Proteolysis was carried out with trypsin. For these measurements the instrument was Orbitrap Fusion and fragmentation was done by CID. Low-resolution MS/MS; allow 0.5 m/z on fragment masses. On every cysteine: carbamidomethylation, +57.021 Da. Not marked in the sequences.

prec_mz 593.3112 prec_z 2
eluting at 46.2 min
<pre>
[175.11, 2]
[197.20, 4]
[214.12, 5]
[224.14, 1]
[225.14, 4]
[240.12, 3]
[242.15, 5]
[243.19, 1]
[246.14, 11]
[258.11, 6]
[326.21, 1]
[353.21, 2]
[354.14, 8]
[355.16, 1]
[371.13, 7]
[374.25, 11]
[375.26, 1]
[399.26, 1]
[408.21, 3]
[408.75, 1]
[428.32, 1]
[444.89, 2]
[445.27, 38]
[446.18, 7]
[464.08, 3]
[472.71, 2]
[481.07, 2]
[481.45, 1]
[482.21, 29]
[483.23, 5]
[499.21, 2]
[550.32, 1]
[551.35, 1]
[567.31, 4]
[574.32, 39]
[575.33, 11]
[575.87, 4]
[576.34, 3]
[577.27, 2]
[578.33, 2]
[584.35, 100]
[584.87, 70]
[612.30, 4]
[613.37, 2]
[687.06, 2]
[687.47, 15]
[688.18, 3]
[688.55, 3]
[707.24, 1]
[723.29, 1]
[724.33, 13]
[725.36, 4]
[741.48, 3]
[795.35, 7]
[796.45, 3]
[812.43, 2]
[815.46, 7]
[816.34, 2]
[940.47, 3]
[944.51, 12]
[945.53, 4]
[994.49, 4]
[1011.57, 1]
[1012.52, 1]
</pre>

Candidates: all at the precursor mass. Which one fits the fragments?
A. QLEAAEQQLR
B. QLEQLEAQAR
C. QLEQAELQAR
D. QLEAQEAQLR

B = QLEQLEAQAR. Matching b and y ions: 8 for A, 18 for B, 14 for C and 8 for D.

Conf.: 99%
Peak annotations:
mz,ion
584.35,prec-H2O²⁺
574.32,y5
445.27,y4
482.21,b4-NH3
687.47,y6
724.33,b6-NH3
944.51,y8
374.25,y3
246.14,y2
575.33,y5 M+1
354.14,b3-NH3
815.46,y7
795.35,b7-NH3
371.13,b3
446.18,y4 M+1
483.23,b4-NH3 M+1
214.12,a2
242.15,b2
225.14,b2-NH3
945.53,y8 M+1
994.49,b9-NH3
725.36,b6-NH3 M+1
612.30,b5
408.21,y7²⁺
741.48,b6
796.45,b7-NH3 M+1
940.47,b8
175.11,y1
816.34,y7 M+1
812.43,b7
613.37,b5 M+1
375.26,y3 M+1
355.16,b3-NH3 M+1
1011.57,b9